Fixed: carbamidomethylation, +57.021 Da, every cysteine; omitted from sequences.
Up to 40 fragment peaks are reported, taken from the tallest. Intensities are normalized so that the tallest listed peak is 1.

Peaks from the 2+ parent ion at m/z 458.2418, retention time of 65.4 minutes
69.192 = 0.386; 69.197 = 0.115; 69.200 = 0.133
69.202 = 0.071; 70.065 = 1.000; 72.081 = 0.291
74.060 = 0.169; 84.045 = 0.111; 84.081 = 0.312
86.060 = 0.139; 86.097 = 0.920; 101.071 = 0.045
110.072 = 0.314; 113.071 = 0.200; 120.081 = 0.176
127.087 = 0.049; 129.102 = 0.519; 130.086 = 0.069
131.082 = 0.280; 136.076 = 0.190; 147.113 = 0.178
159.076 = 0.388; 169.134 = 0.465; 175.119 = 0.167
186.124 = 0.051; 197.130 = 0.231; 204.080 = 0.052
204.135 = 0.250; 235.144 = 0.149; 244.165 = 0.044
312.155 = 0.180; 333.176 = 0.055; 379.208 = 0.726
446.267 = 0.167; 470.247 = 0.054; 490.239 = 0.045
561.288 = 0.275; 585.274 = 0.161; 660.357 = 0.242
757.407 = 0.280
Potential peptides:
* GTPVDIEGK	99%
Elemental formula: C39H66N10O15
Calculated mass: 914.4709 Da
Error: -2.0 ppm
Backbone bonds with an ion: 6 of 8
From protein: AO13 ankyrin (unc-44, Q17343)
Organism: Caenorhabditis elegans
Neutral mass: 914.469 Da
Residues whose order the peaks leave open: G1-T2, D5-I6
Marked peaks: immonium P 70.065; immonium L/I 86.097; y7++ 379.208; y1-H2O 129.102; int PV-CO 169.134; b2 159.076; immonium K-NH3 84.081; immonium V 72.081; a2 131.082; y7 757.407; y5 561.288; y2 204.135; y6 660.357; int PV 197.130; int PVD 312.155; y1 147.113; immonium T 74.060; immonium E-H2O 84.045; y1-NH3 130.086; y3 333.176; y2-H2O 186.124

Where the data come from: The sample was obtained from Caenorhabditis elegans. Recorded for this sample: material: whole animals, neuronal proteins labelled by TurboID; genotype: pan-neuronal pkc-1(A160E) gain of function; pan-neuronal TurboID; time: young adult; extract: streptavidin-enriched proteins, total peptides. Cleaved with trypsin. Instrument: Q Exactive HF; fragmentation: HCD.